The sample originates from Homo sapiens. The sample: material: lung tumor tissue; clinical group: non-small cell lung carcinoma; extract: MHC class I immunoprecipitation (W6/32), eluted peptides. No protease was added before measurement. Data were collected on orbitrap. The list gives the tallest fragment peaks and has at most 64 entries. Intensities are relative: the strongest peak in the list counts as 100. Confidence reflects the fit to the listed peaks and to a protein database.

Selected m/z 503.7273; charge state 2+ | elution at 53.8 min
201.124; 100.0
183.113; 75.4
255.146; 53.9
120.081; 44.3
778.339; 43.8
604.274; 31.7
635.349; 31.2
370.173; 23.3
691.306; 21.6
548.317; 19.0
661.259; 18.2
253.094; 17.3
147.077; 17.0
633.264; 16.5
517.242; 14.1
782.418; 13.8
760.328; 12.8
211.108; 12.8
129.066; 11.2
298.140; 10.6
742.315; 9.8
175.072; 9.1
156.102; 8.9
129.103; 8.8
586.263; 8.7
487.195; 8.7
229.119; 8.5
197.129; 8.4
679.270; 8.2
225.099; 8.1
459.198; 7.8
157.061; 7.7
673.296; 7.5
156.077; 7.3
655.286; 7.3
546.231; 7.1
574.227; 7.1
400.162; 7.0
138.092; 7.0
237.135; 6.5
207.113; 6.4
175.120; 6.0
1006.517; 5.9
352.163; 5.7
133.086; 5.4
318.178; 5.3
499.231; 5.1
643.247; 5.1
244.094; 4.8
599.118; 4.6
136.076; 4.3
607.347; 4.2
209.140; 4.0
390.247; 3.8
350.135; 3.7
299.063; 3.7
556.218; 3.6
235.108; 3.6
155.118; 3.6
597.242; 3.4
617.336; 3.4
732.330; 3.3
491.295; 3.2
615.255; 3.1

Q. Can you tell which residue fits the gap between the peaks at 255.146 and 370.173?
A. The distance between the peaks is 115.027, which fits the residue mass of aspartate (D), 115.027.

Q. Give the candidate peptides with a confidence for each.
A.
  EVSSSFDHV - near certain

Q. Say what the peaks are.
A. imm F (120.08), int SS-CO (147.08), int SS-H2O (157.06), int SS (175.07), a2 (201.12), int SF-CO (207.11), b2-H2O (211.11), int DH-CO (225.10), b2 (229.12), int SF (235.11), y2-H2O (237.14), int DH (253.09), y2 (255.15), b3-H2O (298.14), int SFD (350.14), y3-H2O (352.16), y3 (370.17), int FDH (400.16), int SFDH (487.20), y4-H2O (499.23), y4 (517.24), y5-H2O (586.26), y5 (604.27), y6-H2O (673.30), y6 (691.31), y7-H2O (760.33), y7 (778.34)

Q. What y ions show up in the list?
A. y2, y3, y4, y5, y6 and y7.

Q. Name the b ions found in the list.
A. b2.

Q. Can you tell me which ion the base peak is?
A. The peak at m/z 201.124 comes from a2, that is, the first 2 residues (EV), charge 1+, minus CO.